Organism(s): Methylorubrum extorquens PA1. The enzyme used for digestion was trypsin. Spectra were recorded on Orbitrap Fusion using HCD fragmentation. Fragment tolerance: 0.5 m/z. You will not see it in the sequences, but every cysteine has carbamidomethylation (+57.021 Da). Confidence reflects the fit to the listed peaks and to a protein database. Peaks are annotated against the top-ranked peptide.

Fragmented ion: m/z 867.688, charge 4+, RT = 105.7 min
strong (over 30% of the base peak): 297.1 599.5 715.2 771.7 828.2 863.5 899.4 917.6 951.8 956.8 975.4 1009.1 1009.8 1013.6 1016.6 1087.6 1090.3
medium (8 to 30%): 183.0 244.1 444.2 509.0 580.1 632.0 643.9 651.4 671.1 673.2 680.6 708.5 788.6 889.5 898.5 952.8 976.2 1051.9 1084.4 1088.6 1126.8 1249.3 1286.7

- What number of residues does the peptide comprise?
  Peptide length = 33 residues.

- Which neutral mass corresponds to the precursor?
  First m/z − 1.00728, then × 4: 3466.723 Da.

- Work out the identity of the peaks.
  y13++ = 715.2; y14++ = 771.7; y28+++ = 975.4; y18++ = 956.8; y27+++ = 951.8; y29+++ = 1009.1; y8 = 1016.6; y31+++ = 1090.3; y17++ = 899.4; y7 = 917.6; y9 = 1087.6; y6 = 788.6; y8++ = 509.0; y11++ = 643.9; y25+++ = 889.5; y11 = 1286.7; b7 or b13++ = 673.2; b18-H2O++ = 898.5; b4 = 444.2; y9 isotope = 1088.6; y5 = 651.4; y30+++ = 1051.9

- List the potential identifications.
  EANETAGEVADKEVLDAALLAAAQAVEHYEIAR (99%)